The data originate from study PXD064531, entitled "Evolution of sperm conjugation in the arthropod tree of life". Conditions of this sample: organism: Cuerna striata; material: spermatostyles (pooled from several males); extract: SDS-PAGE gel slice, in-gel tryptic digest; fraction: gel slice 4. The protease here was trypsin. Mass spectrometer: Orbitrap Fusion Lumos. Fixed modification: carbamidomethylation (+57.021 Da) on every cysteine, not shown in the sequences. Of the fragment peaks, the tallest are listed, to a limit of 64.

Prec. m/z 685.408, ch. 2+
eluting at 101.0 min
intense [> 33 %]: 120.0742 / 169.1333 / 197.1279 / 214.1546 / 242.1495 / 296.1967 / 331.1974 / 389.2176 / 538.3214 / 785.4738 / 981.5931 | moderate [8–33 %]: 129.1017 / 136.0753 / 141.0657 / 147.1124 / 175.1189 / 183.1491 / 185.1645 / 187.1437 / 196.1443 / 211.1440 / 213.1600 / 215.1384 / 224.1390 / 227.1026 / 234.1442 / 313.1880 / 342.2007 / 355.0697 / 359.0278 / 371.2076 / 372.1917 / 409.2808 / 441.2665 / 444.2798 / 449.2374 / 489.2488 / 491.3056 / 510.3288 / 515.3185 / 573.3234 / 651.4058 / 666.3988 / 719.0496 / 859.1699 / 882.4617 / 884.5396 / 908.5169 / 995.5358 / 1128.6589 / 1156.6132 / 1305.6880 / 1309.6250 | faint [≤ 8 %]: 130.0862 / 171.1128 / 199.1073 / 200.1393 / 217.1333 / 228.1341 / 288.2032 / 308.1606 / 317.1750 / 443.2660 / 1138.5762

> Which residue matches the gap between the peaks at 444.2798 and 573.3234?
The spacing comes out at 129.0436. That corresponds to glutamate (E), residue mass 129.0426.

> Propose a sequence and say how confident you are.
  QLFPVVLEIPSK - 99%

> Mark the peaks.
[(129.1017, "y1-H2O"), (130.0862, "y1-NH3"), (147.1124, "y1"), (169.1333, "int. PV-CO"), (183.1491, "int. IP-CO"), (185.1645, "int. VL-CO"), (197.1279, "int. PV"), (211.1440, "int. IP"), (213.1600, "int. VL"), (214.1546, "a2"), (224.1390, "b2-H2O"), (234.1442, "y2"), (242.1495, "b2"), (296.1967, "int. PVV"), (313.1880, "y3-H2O"), (331.1974, "y3"), (342.2007, "int. VLE"), (371.2076, "b3-H2O"), (372.1917, "b3-NH3"), (389.2176, "b3"), (409.2808, "int. PVVL"), (441.2665, "int. VVLE"), (443.2660, "int. FPVV"), (444.2798, "y4"), (491.3056, "y9 2+"), (538.3214, "int. PVVLE"), (573.3234, "y5"), (651.4058, "int. PVVLEI"), (666.3988, "b6-H2O"), (785.4738, "y7"), (884.5396, "y8"), (908.5169, "b8-H2O"), (981.5931, "y9"), (1128.6589, "y10")]

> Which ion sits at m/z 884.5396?
At m/z 884.5396: y8, corresponding to the last 8 residues (VVLEIPSK), charge 1+.